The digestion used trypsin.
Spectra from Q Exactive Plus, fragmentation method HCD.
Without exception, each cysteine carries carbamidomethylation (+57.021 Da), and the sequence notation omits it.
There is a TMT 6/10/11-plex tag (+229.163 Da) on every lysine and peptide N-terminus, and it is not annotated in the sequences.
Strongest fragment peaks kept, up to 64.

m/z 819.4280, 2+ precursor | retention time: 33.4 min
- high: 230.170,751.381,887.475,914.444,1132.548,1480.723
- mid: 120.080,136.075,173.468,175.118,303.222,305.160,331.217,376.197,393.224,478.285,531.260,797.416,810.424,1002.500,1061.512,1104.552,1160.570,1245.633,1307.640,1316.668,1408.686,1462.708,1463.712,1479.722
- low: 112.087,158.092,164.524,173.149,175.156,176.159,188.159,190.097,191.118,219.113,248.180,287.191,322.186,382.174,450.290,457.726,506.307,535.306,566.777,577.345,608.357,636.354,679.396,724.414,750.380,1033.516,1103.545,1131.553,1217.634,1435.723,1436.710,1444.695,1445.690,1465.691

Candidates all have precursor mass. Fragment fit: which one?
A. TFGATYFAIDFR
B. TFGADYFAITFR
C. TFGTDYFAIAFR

The answer is C.

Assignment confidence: 99%
Ion assignments:
m/z 887.475: y7
m/z 751.381: b5
m/z 1132.548: b8
m/z 914.444: b6
m/z 230.170: tag ion
m/z 1307.640: y11
m/z 175.118: y1
m/z 331.217: b1
m/z 1160.570: y10
m/z 1061.512: b7
m/z 120.080: imm F
m/z 810.424: parent-H2O++
m/z 1245.633: b9
m/z 303.222: a1
m/z 1316.668: b10
m/z 305.160: y2-NH3
m/z 478.285: b2
m/z 136.075: imm Y
m/z 376.197: y3-NH3
m/z 1002.500: y8
m/z 393.224: y3
m/z 1104.552: a8
m/z 724.414: y6
m/z 535.306: b3
m/z 158.092: y1-NH3
m/z 450.290: a2
m/z 636.354: b4
m/z 1033.516: a7
m/z 1103.545: y9
m/z 322.186: y2
m/z 191.118: int. FA-CO
m/z 577.345: y5
m/z 506.307: y4
m/z 219.113: int. FA
m/z 382.174: int. YFA
m/z 112.087: imm R-NH3
m/z 608.357: a4
m/z 1217.634: a9